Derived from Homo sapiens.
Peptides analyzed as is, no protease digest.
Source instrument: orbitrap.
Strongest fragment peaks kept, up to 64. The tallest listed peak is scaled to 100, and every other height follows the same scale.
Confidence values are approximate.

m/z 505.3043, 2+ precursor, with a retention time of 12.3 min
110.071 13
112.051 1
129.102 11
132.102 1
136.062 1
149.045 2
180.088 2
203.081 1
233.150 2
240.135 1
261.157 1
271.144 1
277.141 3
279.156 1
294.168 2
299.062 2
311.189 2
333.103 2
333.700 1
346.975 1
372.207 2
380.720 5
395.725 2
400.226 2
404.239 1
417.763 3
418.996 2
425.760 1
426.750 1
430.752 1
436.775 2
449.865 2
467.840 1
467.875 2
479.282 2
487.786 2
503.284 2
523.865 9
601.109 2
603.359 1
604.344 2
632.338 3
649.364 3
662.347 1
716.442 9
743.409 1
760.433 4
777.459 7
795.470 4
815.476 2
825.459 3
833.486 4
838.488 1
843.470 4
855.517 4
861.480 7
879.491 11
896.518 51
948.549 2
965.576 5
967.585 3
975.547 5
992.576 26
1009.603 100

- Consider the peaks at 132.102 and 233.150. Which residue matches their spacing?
  Gap: 101.048 | Match: threonine (T) | Residue mass: 101.048

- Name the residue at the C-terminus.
  L/I (leucine or isoleucine).

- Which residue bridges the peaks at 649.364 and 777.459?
  The gap amounts to 128.095; the matching residue is lysine (K) at residue mass 128.095.

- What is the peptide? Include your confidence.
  {"HRARQKTL": "very strong, 99%"}

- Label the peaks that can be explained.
  1009.60 -> prec, 110.07 -> imm. H, 716.44 -> y6, 861.48 -> b7-NH3, 777.46 -> b6, 380.72 -> b6-NH3++, 760.43 -> b6-NH3, 855.52 -> y7-NH3, 632.34 -> b5-NH3, 649.36 -> b5, 277.14 -> b2-NH3, 233.15 -> y2, 436.78 -> y7++, 294.17 -> b2, 430.75 -> b7-H2O++, 261.16 -> b4++, 132.10 -> y1

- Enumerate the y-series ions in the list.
  y1, y2, y6 and y7.

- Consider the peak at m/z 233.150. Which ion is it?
  That peak, m/z 233.150, is y2: the last 2 residues (TL), charge 1+.